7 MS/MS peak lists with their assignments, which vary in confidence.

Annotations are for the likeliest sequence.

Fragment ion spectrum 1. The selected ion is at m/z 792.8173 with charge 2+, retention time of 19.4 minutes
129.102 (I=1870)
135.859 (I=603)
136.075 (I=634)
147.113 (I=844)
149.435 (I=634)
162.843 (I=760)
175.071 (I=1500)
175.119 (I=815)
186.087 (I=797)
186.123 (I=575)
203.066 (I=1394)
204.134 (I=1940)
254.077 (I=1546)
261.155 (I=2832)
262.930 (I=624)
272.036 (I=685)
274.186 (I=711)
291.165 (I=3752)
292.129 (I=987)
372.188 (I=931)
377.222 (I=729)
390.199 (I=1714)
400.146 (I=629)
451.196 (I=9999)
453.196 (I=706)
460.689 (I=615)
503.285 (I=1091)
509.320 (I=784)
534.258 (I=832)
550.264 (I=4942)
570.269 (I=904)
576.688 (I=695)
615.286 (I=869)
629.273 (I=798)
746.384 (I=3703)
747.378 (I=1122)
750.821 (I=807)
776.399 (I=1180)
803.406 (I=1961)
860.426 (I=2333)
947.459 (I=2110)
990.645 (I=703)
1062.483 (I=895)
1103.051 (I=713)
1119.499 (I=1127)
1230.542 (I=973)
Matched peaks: nothing assigned
Candidate: none found

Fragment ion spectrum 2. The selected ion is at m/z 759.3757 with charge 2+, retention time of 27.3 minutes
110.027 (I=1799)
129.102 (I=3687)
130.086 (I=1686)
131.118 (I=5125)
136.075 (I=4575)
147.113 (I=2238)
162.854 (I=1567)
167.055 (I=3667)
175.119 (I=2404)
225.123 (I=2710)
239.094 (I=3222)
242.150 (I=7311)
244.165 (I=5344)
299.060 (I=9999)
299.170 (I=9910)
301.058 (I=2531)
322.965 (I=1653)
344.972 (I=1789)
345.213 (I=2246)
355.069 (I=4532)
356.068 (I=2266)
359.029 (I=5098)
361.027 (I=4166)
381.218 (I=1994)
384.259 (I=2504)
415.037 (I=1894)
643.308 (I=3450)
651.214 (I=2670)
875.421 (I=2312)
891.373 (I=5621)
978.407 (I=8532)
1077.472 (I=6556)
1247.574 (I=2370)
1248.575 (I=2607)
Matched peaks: nothing assigned
Candidate: none found

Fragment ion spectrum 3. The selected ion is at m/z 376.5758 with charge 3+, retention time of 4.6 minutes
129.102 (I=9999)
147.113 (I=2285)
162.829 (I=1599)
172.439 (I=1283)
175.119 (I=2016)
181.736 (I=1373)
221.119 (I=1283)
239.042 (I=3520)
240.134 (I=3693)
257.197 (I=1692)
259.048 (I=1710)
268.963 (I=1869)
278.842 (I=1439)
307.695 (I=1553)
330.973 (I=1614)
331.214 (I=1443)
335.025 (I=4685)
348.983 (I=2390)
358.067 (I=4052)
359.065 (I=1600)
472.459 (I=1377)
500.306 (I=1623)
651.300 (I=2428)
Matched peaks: nothing assigned
Candidate: unknown

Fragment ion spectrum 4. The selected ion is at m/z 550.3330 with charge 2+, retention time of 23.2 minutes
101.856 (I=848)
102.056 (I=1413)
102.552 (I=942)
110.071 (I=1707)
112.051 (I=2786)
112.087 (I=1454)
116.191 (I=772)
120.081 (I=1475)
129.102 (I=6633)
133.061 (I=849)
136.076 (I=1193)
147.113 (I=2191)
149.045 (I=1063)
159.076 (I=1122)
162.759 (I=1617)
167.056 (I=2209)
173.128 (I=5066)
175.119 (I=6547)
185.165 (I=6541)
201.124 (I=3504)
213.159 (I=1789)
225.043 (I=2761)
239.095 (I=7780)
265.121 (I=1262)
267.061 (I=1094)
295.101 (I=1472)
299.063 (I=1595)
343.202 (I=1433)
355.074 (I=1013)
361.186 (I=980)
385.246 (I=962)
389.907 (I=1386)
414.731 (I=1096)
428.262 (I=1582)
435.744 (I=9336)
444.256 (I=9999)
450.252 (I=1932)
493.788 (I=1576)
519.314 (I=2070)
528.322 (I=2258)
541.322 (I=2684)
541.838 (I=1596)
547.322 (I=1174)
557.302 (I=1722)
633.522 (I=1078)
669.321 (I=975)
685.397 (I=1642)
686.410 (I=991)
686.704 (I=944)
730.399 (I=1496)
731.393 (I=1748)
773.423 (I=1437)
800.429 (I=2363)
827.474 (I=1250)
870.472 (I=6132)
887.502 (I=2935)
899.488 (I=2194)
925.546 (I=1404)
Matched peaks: nothing assigned
Candidate: no confident match

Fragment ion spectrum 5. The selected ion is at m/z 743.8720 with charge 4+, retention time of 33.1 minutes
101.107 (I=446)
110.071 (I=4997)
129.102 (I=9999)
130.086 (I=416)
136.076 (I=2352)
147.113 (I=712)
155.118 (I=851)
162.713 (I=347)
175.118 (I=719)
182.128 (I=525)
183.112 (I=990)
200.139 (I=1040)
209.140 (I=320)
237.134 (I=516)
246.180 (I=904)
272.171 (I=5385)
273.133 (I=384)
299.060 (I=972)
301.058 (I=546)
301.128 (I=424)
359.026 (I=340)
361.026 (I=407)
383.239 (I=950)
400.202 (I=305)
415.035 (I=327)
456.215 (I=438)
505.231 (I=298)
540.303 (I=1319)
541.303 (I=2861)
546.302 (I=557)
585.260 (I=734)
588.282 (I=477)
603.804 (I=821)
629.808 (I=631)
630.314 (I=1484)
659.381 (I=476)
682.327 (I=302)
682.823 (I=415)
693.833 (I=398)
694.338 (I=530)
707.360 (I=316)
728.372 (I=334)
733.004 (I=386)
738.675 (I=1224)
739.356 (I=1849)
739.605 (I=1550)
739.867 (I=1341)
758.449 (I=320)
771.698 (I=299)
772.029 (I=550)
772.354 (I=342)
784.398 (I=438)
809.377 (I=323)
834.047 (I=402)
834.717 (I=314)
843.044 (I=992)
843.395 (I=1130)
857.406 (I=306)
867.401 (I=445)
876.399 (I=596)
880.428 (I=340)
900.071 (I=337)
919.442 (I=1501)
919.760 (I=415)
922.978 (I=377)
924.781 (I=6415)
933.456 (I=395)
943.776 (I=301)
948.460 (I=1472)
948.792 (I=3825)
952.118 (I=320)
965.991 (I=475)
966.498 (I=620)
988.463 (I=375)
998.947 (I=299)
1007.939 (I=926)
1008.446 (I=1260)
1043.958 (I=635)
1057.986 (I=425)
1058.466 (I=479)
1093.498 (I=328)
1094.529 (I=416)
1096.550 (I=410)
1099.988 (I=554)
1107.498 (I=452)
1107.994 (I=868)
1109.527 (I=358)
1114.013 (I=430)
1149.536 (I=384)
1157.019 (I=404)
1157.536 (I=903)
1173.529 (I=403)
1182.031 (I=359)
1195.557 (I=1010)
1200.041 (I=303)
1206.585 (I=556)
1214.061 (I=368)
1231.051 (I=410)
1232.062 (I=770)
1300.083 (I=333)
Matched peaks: nothing assigned
Candidate: unidentified

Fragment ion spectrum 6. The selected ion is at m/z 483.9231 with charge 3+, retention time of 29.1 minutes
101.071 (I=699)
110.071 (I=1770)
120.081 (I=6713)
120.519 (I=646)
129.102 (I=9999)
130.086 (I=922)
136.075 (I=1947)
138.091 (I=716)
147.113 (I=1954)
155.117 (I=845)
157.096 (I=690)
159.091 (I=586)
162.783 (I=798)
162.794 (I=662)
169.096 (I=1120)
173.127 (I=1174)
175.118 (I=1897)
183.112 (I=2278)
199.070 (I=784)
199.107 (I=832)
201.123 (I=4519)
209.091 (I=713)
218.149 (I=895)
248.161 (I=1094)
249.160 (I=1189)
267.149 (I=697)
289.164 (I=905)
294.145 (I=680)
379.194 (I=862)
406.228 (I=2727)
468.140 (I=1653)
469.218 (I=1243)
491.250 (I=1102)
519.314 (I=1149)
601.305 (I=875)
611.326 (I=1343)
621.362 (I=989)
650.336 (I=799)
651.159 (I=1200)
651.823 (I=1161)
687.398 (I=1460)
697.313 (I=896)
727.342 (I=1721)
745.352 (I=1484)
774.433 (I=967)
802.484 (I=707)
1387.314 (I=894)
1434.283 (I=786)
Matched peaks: nothing assigned
Candidate: unknown

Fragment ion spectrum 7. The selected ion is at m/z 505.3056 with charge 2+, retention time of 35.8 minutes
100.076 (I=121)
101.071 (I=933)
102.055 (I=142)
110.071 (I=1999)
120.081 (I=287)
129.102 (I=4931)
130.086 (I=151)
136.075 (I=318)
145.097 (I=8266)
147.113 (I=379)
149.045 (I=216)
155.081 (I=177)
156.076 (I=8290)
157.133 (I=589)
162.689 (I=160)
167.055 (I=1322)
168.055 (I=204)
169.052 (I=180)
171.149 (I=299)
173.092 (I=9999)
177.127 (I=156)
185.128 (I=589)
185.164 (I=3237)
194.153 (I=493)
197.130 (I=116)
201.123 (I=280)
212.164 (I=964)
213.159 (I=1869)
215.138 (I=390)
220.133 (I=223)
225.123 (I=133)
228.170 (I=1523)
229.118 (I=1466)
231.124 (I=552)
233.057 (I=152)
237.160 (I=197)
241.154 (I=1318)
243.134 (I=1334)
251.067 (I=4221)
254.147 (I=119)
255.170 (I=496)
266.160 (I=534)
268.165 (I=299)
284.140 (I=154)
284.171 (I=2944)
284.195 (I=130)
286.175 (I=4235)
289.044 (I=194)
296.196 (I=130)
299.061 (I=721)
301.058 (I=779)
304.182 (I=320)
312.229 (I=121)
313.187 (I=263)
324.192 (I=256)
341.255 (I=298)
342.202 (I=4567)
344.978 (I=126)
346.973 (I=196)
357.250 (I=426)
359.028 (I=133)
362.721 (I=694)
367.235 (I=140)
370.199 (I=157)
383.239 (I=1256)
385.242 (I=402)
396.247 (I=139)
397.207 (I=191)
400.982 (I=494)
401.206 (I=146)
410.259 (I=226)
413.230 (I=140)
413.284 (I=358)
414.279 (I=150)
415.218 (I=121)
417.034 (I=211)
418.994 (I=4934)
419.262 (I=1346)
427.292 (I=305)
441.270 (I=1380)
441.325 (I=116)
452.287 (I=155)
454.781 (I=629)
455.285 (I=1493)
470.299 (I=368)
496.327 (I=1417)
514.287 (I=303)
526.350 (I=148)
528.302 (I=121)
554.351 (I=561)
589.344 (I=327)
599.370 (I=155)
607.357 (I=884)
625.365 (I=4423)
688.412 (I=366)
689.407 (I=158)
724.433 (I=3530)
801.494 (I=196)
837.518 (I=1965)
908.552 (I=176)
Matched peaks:
147.113,y1 +K
284.171,y2 +H
724.433,y5 +RQR
362.721,y5²⁺
837.518,y6 +L
419.262,y6²⁺
908.552,y7 +A
454.781,y7²⁺
173.092,b2 +TA
286.175,b3 +L
129.102,y1-H2O
130.086,y1-NH3
266.160,y2-H2O
155.081,b2-H2O
268.165,b3-H2O
145.097,a2
441.270,int(RQR)
554.351,int(LRQR)
101.071,immonium Q
110.071,immonium H
Candidate: TALRQRHK (prob. 0.35)

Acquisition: The sample derives from Homo sapiens. The study examines PRMT5, a symmetric arginine dimethyltransferase, and its interacting nuclear and mitochondrial proteins in human cells, and evaluates arginine methylation of these partners. The sample: treatment: untreated. Enzyme used for proteolysis: trypsin. Measured on Orbitrap Exploris 240 (HCD).